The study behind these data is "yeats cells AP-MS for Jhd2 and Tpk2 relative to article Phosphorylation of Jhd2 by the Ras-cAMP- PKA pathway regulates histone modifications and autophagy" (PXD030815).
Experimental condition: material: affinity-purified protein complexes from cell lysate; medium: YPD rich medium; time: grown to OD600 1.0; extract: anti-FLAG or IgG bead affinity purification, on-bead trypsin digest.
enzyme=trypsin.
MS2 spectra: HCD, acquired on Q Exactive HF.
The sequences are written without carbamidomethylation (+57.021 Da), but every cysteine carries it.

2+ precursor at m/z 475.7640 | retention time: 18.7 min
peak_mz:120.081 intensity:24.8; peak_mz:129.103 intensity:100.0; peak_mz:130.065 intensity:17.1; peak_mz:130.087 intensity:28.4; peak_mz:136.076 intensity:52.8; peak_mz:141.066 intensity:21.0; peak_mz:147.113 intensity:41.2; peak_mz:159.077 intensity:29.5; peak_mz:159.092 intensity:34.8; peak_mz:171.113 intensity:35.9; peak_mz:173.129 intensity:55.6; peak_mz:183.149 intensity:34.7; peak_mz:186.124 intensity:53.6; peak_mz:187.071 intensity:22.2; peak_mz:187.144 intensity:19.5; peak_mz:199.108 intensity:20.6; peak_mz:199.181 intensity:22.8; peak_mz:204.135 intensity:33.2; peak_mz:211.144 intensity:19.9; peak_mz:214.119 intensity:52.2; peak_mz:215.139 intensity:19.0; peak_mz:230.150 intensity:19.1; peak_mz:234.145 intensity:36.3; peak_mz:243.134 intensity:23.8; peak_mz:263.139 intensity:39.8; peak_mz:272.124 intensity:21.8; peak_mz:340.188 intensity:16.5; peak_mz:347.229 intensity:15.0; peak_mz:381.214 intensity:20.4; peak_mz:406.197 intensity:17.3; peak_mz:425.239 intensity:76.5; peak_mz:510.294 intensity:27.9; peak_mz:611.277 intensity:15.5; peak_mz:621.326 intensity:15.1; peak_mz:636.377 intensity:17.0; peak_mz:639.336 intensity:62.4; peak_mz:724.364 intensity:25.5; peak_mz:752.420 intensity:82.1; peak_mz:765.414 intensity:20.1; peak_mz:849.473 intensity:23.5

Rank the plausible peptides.
TPLEYLSK
Confidence: confident, 99%

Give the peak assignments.
- 147.113: y1
- 234.145: y2
- 347.229: y3
- 510.294: y4
- 639.336: y5
- 752.420: y6
- 849.473: y7
- 425.239: y7^2
- 199.108: b2
- 129.103: y1-H2O
- 130.087: y1-NH3
- 621.326: y5-H2O
- 171.113: a2
- 340.188: internal-PLE
- 406.197: internal-LEY
- 136.076: imm Y